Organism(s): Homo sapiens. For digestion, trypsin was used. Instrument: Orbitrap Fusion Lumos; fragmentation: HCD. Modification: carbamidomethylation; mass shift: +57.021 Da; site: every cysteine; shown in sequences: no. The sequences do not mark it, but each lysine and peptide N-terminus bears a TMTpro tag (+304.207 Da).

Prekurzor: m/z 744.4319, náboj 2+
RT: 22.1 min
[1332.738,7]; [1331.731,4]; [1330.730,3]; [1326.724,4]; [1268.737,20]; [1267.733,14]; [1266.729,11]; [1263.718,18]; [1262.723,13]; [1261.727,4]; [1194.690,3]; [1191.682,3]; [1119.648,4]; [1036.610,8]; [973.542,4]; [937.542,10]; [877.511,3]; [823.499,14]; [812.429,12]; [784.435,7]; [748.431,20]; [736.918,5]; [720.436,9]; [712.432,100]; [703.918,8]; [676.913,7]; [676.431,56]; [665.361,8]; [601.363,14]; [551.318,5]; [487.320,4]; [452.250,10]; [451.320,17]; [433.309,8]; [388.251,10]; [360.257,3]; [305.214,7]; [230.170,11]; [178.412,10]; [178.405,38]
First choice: M[+15.9949]VNFPQK
How sure: 0.99
Competing matches: none in contention
Modified residues: oxidation on M1
Calculated mass: 1486.8463 Da
Bond coverage: 5 of 6
Source protein: Protein YIPF3 (YIPF3, Q9GZM5)
Residues: 142-148
Measured neutral mass: 1486.849 Da
Marked peaks:
[1332.738,7] (?); [1331.731,4] (?); [1330.730,3] (?); [1326.724,4] (?); [1268.737,20] (?); [1267.733,14] (?); [1266.729,11] (?); [1263.718,18] (?); [1262.723,13] (?); [1261.727,4] (?); [1194.690,3] (?); [1191.682,3] (?); [1119.648,4] (?); [1036.610,8] (y6); [973.542,4] (b6-CH4SO); [937.542,10] (y5); [877.511,3] (?); [823.499,14] (y4); [812.429,12] (b4); [784.435,7] (a4); [748.431,20] (b4-CH4SO); [736.918,5] (?); [720.436,9] (?); [712.432,100] (prec-CH4SO^2); [703.918,8] (?); [676.913,7] (?); [676.431,56] (y3); [665.361,8] (b3); [601.363,14] (b3-CH4SO); [551.318,5] (b2); [487.320,4] (b2-CH4SO); [452.250,10] (b1); [451.320,17] (y1); [433.309,8] (y1-H2O); [388.251,10] (?); [360.257,3] (?); [305.214,7] (tag ion); [230.170,11] (?); [178.412,10] (?); [178.405,38] (?)